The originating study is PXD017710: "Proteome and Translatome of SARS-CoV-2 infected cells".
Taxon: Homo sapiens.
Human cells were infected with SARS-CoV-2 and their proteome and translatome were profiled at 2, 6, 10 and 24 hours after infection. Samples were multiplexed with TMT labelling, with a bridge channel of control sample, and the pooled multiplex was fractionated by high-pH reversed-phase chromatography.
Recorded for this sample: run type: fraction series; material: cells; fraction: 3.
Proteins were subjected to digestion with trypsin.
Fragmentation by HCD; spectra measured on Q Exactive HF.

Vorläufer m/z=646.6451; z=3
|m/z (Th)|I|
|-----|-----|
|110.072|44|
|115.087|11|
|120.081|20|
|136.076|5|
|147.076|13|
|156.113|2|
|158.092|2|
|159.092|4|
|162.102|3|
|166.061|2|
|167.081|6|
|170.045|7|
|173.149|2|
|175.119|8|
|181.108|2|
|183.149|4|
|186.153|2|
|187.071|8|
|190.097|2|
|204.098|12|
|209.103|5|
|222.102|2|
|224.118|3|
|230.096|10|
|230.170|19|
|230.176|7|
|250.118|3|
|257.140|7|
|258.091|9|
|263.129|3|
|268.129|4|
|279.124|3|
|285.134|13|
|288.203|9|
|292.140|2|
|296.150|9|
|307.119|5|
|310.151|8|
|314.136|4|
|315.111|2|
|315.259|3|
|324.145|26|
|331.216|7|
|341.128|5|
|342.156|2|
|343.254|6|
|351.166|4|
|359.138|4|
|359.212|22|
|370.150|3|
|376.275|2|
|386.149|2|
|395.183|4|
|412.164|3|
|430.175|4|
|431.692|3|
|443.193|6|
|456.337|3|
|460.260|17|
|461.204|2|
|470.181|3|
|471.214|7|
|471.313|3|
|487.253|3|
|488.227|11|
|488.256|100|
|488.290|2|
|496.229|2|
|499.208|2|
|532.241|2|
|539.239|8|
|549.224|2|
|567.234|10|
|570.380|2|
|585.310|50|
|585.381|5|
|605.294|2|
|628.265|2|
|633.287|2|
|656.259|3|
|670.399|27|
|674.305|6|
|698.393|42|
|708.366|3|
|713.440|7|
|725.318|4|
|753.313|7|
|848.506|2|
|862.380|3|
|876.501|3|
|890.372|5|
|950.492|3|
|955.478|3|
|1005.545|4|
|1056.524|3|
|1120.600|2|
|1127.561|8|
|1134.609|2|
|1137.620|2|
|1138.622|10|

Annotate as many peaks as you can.
  147.076 y1 +Q
  204.098 y2 +G
  351.166 y3 +F
  488.227 y4 +H
  674.305 y5 +W
  359.212 b1 +(+229.16)-E
  488.256 b2 +E
  585.310 b3 +P
  698.393 b4 +I
  955.478 b6 +PC(+57.02)
  1056.524 b7 +T
  1127.561 b8 +A
  187.071 y2-NH3
  331.216 a1
  460.260 a2
  670.399 a4
  181.108 internal AH-CO
  209.103 internal AH
  230.096 internal PC(+57.02)-CO
  257.140 internal HF-CO
  258.091 internal PC(+57.02)
  285.134 internal HF
  292.140 internal TAH-H2O
  296.150 internal HW-CO
  310.151 internal TAH
  324.145 internal HW
  341.128 internal PC(+57.02)T-H2O
  342.156 internal HFG
  359.138 internal PC(+57.02)T
  395.183 internal AHW
  430.175 internal PC(+57.02)TA
  461.204 internal HWH
  470.181 internal C(+57.02)TAH
  471.214 internal WHF
  496.229 internal TAHW
  532.241 internal AHWH
  567.234 internal PC(+57.02)TAH
  753.313 internal PC(+57.02)TAHW
  110.072 immonium H
  120.081 immonium F
  159.092 immonium W
  230.170 tag ion

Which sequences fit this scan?
(+229.16)-EEPIPC(+57.02)TAHWHFGQ
How sure: 99%
Close rivals: none

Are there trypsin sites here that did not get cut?
None.

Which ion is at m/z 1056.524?
The annotation at m/z 1056.524 is b7, which stands for the first 7 residues (EEPIPCT), charge 1+.